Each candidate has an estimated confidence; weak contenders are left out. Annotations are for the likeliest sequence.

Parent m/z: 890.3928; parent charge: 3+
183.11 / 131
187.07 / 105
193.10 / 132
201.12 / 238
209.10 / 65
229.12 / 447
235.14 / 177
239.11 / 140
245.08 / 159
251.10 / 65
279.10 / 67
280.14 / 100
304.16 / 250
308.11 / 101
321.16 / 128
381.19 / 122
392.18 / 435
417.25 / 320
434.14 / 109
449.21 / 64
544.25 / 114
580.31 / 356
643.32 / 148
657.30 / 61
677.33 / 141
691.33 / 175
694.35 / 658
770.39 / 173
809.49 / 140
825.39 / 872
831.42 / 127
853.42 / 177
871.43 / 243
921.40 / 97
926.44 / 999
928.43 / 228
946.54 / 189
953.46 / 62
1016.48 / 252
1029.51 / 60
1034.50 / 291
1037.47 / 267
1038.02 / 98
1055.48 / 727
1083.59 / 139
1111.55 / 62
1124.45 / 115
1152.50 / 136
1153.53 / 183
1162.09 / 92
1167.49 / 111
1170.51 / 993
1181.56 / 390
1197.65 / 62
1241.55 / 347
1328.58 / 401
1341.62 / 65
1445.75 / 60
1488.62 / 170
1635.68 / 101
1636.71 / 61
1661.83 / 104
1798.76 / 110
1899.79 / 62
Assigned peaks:
* 304.16 = y2
* 417.25 = y3
* 580.31 = y4
* 694.35 = y5
* 825.39 = y6
* 926.44 = y7
* 1055.48 = y8
* 1170.51 = y9
* 1241.55 = y10
* 1328.58 = y11
* 1488.62 = y12
* 1635.68 = y13
* 1798.76 = y14
* 1899.79 = y15
* 229.12 = b2
* 392.18 = b3
* 770.39 = b7
* 871.43 = b8
* 1034.50 = b9
* 1181.56 = b10
* 677.33 = y5-NH3
* 1037.47 = y8-H2O
* 1152.50 = y9-H2O
* 853.42 = b8-H2O
* 1016.48 = b9-H2O
* 201.12 = a2
* 187.07 = internal AD
* 209.10 = internal AH
* 239.11 = internal HT
* 245.08 = internal DE
* 251.10 = internal DY-CO
* 279.10 = internal DY
* 280.14 = internal AAH
* 308.11 = internal FC[+57.0215]
* 381.19 = internal AAHT
* 434.14 = internal C[+57.0215]SAD
* 449.21 = internal DYVA
Leading candidate: IDYVAAHTYFC[+57.0215]SADETMNYLER
Estimated probability: 99%
Also possible: none in contention
Modified residues: carbamidomethylation on C11 | Calculated mass: 2668.1574 Da | Share of listed intensity explained: 77% | Backbone bonds with an ion: 16 of 21 | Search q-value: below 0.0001 | Protein match: Asl1-like glycosyl hydrolase catalytic domain-containing protein (DPMN_048443, A0A9D4DA12) | Measured neutral mass: 2668.157 Da
Probable second peptide in the scan: GAGYTFGQDISETFNHSNGLTLVSR (3+), giving y9 946.54, y10 1083.59, y13 1445.75, y15 1661.83

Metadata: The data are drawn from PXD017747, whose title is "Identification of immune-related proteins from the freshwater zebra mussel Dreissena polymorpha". The sample was sourced from Dreissena polymorpha. Protease used: trypsin. The instrument in this experiment was Q Exactive HF.